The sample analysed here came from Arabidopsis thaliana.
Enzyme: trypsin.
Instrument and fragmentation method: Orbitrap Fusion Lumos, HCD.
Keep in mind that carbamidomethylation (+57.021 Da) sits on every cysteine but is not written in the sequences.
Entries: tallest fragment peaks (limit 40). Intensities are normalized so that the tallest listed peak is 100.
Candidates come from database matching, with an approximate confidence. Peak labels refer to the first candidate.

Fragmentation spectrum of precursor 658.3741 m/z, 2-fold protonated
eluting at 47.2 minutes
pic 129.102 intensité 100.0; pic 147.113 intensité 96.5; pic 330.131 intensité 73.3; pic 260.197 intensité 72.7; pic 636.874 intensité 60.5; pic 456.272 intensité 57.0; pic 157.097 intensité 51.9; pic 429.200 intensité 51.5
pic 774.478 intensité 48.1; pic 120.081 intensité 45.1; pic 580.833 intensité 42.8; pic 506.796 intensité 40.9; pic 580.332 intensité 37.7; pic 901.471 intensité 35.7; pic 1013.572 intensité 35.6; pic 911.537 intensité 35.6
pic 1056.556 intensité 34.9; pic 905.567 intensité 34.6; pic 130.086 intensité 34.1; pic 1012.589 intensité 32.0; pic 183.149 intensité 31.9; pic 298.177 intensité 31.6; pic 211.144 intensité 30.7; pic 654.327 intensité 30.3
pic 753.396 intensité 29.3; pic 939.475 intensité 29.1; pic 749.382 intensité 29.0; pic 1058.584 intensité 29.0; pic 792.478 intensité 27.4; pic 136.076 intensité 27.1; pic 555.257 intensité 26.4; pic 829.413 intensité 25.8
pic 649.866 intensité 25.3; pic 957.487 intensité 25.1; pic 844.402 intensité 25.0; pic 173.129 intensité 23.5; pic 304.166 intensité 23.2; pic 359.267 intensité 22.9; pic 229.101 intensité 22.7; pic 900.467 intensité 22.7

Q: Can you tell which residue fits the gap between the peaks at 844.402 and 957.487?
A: The distance between the peaks is 113.085, which fits the residue mass of leucine or isoleucine (L/I), 113.084.

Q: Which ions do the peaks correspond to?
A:
147.113,y1
260.197,y2
359.267,y3
774.478,y7
911.537,y8
456.272,y8++
1012.589,y9
506.796,y9++
580.332,y10++
157.097,b1
304.166,b2
844.402,b7
957.487,b8
1056.556,b9
130.086,y1-NH3
939.475,b8-H2O
129.102,a1
649.866,prec-NH3++
120.081,immonium F
580.833,y10++ 13C

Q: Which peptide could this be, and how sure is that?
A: {"[+43.0058]-IFTHNSTIVIK": 0.90}

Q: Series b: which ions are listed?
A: b1, b2, b7, b8 and b9.

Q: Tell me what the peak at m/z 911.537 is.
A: The peak at m/z 911.537 comes from y8, that is, the last 8 residues (HNSTIVIK), charge 1+.

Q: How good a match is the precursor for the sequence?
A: A theoretical m/z of 658.3721 puts the error at +3.1 ppm.